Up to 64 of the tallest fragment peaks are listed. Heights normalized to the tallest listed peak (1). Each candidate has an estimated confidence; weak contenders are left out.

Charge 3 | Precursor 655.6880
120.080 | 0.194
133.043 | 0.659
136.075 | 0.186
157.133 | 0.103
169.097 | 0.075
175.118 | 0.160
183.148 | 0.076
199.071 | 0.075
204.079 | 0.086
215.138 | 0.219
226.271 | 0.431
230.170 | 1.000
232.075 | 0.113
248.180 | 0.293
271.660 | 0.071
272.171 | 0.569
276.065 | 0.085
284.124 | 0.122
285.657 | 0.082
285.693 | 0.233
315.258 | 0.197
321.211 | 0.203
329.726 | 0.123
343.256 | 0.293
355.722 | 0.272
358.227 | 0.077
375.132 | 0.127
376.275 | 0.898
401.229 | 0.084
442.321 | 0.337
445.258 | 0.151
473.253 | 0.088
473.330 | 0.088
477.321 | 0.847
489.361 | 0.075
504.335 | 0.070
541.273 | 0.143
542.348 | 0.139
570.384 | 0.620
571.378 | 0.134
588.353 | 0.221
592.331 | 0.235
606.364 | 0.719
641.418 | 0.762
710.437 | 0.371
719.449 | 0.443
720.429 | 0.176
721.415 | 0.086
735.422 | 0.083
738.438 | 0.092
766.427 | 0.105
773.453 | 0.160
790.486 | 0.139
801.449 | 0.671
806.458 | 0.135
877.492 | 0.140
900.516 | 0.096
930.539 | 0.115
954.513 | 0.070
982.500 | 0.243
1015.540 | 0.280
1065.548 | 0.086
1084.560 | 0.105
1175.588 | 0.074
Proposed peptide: [TMT6plex]-IVQAC[Carbamidomethyl]VDC[Carbamidomethyl]ALETK[TMT6plex] (confidence 99%)
Modifications: a TMT 6/10/11-plex tag on the N-terminus, carbamidomethylation on C5, carbamidomethylation on C8 and a TMT 6/10/11-plex tag on K13; Calculated monoisotopic mass: 1964.0477 Da; Matched intensity: 58%; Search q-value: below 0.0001; Stretches of unproven order: none
Peak identities:
133.043 → imm. C(cam)
204.079 → internal AC[Carbamidomethyl]-CO
230.170 → cleaved tag
232.075 → internal AC[Carbamidomethyl]
276.065 → internal DC[Carbamidomethyl]
315.258 → a1
343.256 → b1
375.132 → internal C[Carbamidomethyl]VD
376.275 → y1
442.321 → b2
477.321 → y2
570.384 → b3
588.353 → y3-H2O
606.364 → y3
641.418 → b4
719.449 → y4
773.453 → y5-NH3
790.486 → y5
801.449 → b5
900.516 → b6
1015.540 → b7
1065.548 → y7
1175.588 → b8

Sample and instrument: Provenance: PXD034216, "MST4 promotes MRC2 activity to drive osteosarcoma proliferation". Species: Homo sapiens. Experimental condition: strain: SaOS-2; material: osteosarcoma cells; tmt mix: MST4 overexpression and empty vector control, three replicates each. Proteolysis was carried out with trypsin. The instrument in this experiment was Orbitrap Fusion; ions were fragmented by HCD.